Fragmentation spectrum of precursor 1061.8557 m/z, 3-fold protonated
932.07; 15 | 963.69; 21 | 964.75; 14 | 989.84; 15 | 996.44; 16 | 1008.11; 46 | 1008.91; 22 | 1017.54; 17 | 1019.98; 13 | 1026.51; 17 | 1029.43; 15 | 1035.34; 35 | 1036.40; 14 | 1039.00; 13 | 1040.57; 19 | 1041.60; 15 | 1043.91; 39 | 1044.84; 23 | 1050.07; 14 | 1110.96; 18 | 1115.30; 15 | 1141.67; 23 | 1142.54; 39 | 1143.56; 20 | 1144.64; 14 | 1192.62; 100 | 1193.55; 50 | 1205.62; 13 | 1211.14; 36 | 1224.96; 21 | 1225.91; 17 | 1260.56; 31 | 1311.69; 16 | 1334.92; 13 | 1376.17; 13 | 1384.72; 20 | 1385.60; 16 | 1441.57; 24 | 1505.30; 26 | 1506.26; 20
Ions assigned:
| m/z | ion |
|---|---|
| 963.69 | y8 |
| 1205.62 | y11 +NGA |
| 989.84 | b19 2+ |
| 1110.96 | b22 2+ +NGA |
| 1211.14 | b24 2+ +AE |
| 1260.56 | b25 2+ +V |
| 1384.72 | b27 2+ +TM[Oxidation] |
| 1505.30 | b29 2+ +IQ |
| 1017.54 | y9-NH3 |
| 1441.57 | b28 2+ or y27-H2O 2+ |
| 964.75 | y8 isotope |
Proposed peptide: AVILGSN[Deamidated]NSAHDIAADLWENGAAEVTM[Oxidation]IQR (prob. 25%); alternatively AVILGSNN[Deamidated]SAHDIAADLWENGAAEVTM[Oxidation]IQR (prob. 20%)
Precursor neutral mass: 3182.545 Da

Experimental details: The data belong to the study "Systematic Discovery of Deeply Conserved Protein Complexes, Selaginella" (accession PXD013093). The sample is from Selaginella moellendorffii. Experimental condition: run type: fraction series; material: green tissue; extract: native protein extract, size exclusion chromatography; fraction: SEC fraction 20. The peptides come from proteins digested with trypsin. Acquisition instrument: Orbitrap Fusion Lumos. MS2 resolution: low (0.5 m/z tolerance).